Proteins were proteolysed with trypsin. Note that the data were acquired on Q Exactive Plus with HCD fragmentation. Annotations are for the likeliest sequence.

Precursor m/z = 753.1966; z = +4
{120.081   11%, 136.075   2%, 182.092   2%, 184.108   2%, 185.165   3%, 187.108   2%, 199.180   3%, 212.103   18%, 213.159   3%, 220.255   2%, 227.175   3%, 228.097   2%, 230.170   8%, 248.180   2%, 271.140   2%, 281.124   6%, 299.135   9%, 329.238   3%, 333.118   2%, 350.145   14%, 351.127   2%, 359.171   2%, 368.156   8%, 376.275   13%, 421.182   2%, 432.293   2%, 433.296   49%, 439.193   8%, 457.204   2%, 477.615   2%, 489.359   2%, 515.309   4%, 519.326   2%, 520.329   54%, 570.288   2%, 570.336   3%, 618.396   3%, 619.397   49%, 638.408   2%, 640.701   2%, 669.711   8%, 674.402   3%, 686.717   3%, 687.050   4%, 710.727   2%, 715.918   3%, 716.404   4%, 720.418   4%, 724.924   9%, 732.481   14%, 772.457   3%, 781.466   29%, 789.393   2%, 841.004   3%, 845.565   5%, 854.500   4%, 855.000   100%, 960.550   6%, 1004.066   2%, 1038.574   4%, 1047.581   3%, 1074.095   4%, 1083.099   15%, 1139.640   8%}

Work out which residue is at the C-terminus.
Residue: lysine (K).

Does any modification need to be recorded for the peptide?
Yes, the following: a TMT 6/10/11-plex tag on the N-terminus and a TMT 6/10/11-plex tag on K25.

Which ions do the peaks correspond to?
  376.275 y1+
  433.296 y2+
  520.329 y3+
  619.397 y4+
  732.481 y5+
  845.565 y6+
  674.402 b11++
  724.924 b12++
  781.466 b13++
  855.000 b14++
  960.550 b16++
  1004.066 b17++
  1047.581 b18++
  1083.099 b19++
  1139.640 b20++
  638.408 b4-H2O+
  715.918 b12-H2O++
  772.457 b13-H2O++
  1038.574 b18-H2O++
  1074.095 b19-H2O++
  184.108 internal PN-CO
  185.165 internal IV-CO
  187.108 internal VS
  199.180 internal LI-CO
  212.103 internal PN
  213.159 internal IV
  227.175 internal LI
  281.124 internal PNS-H2O
  299.135 internal PNS
  359.171 internal FPN
  457.204 internal PNSSA
  570.288 internal PNSSAL
  120.081 F immonium
  230.170 cleaved tag

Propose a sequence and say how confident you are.
(tmt)-ALEIGRPPNVATLFPNSSALIVSGK(tmt) - confident, 99%

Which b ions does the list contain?
b11, b12, b13, b14, b16, b17, b18, b19 and b20.

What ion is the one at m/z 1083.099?
m/z: 1083.099 | Ion: b19++ | Description: the first 19 residues (ALEIGRPPNVATLFPNSSA), charge 2+

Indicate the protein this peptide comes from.
Class II fructose-bisphosphate aldolase (E8L03_19360, A0ABX6NJV8), residues 15 to 39; number of other genes with the same peptide: 1.